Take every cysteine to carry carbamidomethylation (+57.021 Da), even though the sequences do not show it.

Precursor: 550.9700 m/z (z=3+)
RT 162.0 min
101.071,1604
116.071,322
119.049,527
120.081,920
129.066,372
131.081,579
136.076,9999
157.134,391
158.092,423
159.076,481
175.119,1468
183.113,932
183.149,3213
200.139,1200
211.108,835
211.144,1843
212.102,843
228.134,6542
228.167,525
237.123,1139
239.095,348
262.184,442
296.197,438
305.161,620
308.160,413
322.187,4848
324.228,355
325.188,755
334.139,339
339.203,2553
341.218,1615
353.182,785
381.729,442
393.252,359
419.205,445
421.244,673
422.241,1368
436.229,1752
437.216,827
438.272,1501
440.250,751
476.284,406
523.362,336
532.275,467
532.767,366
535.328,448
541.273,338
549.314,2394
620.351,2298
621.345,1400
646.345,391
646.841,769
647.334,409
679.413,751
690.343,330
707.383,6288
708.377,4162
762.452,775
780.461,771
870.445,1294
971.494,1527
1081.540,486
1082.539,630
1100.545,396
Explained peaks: 101.071 is Imm-Q | 120.081 is Imm-F | 131.081 is internal SA-CO | 136.076 is Imm-Y | 158.092 is y1-NH3 | 159.076 is internal SA | 175.119 is y1 | 183.149 is internal LP-CO | 200.139 is a2 | 211.108 is b2-NH3 | 211.144 is internal LP | 228.134 is b2 | 305.161 is y2-NH3 | 322.187 is y2 | 324.228 is internal LPI | 325.188 is internal NLP | 339.203 is internal PIQ | 341.218 is b3 | 419.205 is y3-NH3 | 421.244 is b4-NH3 | 436.229 is y3 | 438.272 is b4 | 440.250 is internal PIQT | 541.273 is y9-H2O²⁺ | 549.314 is y4 | 620.351 is y5 | 646.345 is y11-H2O²⁺ | 646.841 is y11-NH3²⁺ | 679.413 is b6 | 690.343 is internal PIQTYS | 707.383 is y6 | 762.452 is b7-H2O | 780.461 is b7 | 870.445 is y7 | 971.494 is y8 | 1081.540 is y9-H2O | 1082.539 is y9-H2O+i
ID: INLPIQTYSALNFR with an M+1 precursor (probable)
PTMs: none
Chemical formula: C76H120N20O21
Theoretical neutral mass: 1648.8937 Da
Matched intensity: 77%
Bonds covered: 11 of 13
From protein: Desmin (DES, P17661)
Residues: 416-429
Species: Homo sapiens
Observed mass: 1649.888 Da (M+1 peak)
Residues the ladder does not order: I1-N2, I5-Q6

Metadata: The sample was taken from Homo sapiens. Sample conditions: material: prostate tissue, FFPE radical prostatectomy; method: Super-SILAC spike-in standard, Q Exactive; extract: whole cell protein extract, FASP digest, SAX fractionation. Peptides were produced with trypsin as the protease. The method of fragmentation was HCD.